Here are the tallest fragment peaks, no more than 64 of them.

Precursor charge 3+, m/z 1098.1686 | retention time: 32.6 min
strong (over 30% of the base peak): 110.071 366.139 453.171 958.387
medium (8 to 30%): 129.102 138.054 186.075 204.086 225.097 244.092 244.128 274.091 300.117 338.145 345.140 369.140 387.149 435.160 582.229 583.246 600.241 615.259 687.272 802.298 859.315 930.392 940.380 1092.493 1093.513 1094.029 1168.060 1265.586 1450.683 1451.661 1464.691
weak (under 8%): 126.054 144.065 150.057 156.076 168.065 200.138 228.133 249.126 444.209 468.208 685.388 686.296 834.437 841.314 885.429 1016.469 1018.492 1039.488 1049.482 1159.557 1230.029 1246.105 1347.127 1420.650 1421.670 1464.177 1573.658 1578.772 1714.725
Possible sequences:
1. [Acetyl]-ADHSFSDGVPSDSVEAAKNASNTEKLTDQVM | highly likely, 90%
Chemical formula: C136H214N38O55S
Calculated mass: 3291.4837 Da
Share of listed intensity explained: 70%
Protein: Nucleosome assembly protein 1-like 4 (NAP1L4, Q99733)
Protein positions: 2-32
Species: Homo sapiens
Measured neutral mass: 3291.484 Da
Stretches of unproven order: A1-H3, P10-D12, S13-A17, N19-E24, K25-Q29
Peaks accounted for:
110.071	imm. H
150.057	y1
200.138	internal AK
225.097	internal HS
228.133	internal QV
244.092	internal DQ
249.126	y2
300.117	internal PSD
338.145	a3
345.140	internal NTE
366.139	b3
387.149	internal PSDS
435.160	b4-H2O
444.209	internal TDQV
453.171	b4
582.229	b5-H2O
600.241	b5
615.259	internal PSDSVE
687.272	b6
802.298	b7
834.437	y7
841.314	b8-H2O
859.315	b8
930.392	a9
940.380	b9-H2O
958.387	b9
1018.492	y19²⁺
1092.493	parent-NH3³⁺
1168.060	y22²⁺
1230.029	b24²⁺
1246.105	y24²⁺
1347.127	y26²⁺
1420.650	y27²⁺
1450.683	y13
1464.177	y28²⁺
1464.691	y28²⁺ isotope
1578.772	y14
1714.725	b17

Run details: The sample comes from Homo sapiens. Sample details: material: urine; clinical group: healthy; extract: endogenous peptide fraction (ultrafiltrate); fraction: fraction 6; method: LC-MS/MS, Q Exactive. For these spectra the fragmentation method was HCD.